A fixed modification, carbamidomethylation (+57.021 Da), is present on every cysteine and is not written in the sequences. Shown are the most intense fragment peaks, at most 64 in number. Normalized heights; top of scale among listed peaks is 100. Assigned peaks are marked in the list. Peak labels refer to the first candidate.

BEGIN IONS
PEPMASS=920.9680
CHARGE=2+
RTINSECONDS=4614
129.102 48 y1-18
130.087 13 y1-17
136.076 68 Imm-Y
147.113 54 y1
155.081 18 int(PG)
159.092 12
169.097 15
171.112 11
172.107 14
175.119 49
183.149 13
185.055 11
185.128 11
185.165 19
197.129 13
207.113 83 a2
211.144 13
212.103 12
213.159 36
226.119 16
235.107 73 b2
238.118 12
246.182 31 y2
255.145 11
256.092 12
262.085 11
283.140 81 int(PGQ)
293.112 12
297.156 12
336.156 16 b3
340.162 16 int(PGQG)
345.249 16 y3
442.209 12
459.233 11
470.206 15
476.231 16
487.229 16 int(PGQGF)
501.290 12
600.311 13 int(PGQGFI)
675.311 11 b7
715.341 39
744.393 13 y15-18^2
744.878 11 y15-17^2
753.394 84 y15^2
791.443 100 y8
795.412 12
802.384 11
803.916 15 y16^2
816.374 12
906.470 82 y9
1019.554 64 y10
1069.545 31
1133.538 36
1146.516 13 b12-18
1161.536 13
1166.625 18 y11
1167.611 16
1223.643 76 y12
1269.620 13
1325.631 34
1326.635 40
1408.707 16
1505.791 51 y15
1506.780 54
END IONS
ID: AYTPGQGFIDGGGFQVVK
Probability correct: 0.99
Modified residues: none; Theoretical neutral mass: 1839.9155 Da; Precursor error: +3.2 ppm; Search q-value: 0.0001; Protein: Uncharacterized protein (PANT1444_LOCUS4570, A0A7S0E7L3); Protein positions: 159-176; Measured neutral mass: 1839.921 Da; Residues the ladder does not order: A1-Y2, P4-Q6, G11-Q15

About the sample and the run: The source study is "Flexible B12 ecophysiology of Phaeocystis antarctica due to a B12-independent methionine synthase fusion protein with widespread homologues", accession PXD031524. Species: Phaeocystis antarctica. The protease here was trypsin. Analysis was carried out on Q Exactive.